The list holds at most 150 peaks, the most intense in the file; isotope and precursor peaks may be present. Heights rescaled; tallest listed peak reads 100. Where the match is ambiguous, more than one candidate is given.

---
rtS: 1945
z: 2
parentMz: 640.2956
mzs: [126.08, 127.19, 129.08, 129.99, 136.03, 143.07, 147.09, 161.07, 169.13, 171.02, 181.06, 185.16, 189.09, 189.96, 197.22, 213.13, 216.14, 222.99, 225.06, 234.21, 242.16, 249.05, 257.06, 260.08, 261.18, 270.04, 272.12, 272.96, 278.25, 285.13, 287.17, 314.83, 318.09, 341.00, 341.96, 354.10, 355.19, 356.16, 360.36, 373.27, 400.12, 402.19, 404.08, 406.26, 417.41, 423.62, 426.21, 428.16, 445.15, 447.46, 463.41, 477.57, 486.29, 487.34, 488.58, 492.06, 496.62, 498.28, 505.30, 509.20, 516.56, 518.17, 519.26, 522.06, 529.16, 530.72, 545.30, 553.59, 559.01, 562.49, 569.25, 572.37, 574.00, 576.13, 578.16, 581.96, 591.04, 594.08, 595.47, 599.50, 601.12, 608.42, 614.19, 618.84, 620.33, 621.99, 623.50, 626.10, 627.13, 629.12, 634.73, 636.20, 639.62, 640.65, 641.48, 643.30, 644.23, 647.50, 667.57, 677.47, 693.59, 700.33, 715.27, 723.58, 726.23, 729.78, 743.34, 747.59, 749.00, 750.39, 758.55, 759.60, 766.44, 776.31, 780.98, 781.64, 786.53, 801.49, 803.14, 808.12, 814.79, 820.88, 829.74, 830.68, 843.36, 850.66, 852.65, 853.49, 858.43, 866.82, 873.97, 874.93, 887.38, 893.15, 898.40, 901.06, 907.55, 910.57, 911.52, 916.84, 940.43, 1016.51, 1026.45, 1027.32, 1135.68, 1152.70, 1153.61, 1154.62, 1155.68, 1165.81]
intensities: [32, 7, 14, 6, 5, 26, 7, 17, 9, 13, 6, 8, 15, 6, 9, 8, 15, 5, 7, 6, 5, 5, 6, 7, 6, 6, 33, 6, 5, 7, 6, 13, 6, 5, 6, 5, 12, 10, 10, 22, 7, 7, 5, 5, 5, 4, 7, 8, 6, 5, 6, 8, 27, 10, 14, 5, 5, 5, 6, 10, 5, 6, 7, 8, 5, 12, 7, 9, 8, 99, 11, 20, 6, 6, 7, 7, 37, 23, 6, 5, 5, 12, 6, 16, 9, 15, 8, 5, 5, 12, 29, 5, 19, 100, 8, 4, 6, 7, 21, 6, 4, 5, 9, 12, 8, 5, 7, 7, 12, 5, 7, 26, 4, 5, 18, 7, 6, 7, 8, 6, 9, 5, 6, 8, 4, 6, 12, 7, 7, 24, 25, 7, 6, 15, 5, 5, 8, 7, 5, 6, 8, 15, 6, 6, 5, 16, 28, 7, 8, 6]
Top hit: VGPDM(+15.99)M(+15.99)MLTPR
ID confidence: 0.35
Lower-ranked matches: VGPDM(+15.99)MM(+15.99)LTPR (prob. 0.35); VGPDMM(+15.99)M(+15.99)LTPR (prob. 0.30)
Protein: cellulase (Ccel_1207, B8I0I9)
Peak assignments under the best match: 272.12 -> y2+; 373.27 -> y3+; 486.29 -> y4+; 1026.45 -> y8+; 562.49 -> y9++; 591.04 -> y10++; 355.19 -> y3-H2O+; 498.28 -> b5-H2O+; 776.31 -> b7-H2O+; 129.08 -> a2+; 487.34 -> y4+ isotope

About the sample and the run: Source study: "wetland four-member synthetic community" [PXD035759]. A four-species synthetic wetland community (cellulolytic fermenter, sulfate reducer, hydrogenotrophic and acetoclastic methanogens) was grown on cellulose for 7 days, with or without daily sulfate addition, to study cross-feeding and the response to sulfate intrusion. Sample conditions: organism: Ruminiclostridium cellulolyticum + Desulfovibrio vulgaris + Methanospirillum hungatei + Methanosaeta concilii; strain: H10 + Hildenborough + JF-1 + GP6; material: cells (quad-culture cell pellet); medium: modified VM medium with 10 g/L cellulose. Digested with trypsin. Setup: LTQ Orbitrap Elite, HCD. Expect fragment mass errors of up to 0.5 m/z.